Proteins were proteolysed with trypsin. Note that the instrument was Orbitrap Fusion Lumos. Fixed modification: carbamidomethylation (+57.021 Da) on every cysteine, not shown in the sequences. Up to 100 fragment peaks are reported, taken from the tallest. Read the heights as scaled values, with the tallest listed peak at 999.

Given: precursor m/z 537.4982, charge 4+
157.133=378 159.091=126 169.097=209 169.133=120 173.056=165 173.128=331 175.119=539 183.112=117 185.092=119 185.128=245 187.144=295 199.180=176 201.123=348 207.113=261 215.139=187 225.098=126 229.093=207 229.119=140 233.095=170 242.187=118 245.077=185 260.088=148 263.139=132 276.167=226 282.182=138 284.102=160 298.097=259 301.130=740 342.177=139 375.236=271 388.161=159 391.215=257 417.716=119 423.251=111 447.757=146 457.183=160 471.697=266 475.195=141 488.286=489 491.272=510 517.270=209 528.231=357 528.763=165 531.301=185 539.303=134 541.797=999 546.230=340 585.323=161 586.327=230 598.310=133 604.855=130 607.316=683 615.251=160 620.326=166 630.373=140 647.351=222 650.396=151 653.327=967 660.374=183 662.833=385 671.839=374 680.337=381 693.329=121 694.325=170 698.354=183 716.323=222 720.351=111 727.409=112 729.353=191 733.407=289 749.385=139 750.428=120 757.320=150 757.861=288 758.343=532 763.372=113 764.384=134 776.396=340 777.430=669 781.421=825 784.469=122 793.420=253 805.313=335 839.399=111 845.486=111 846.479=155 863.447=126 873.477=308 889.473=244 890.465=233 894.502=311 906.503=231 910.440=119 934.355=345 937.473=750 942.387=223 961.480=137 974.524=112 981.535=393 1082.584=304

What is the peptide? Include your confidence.
YHSSAAGDEM[+15.9949]TSLKDYVTR [firm]

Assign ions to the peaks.
  175.119 y_1
  229.093 b_4-H2O++
  276.167 y_2
  301.130 b_2
  375.236 y_3
  388.161 b_3
  391.215 y_6++
  447.757 y_7++
  457.183 b_4-H2O
  475.195 b_4
  491.272 y_8++
  541.797 y_9++
  546.230 b_5
  653.327 y_5
  781.421 y_6
  894.502 y_7
  981.535 y_8
  1082.584 y_9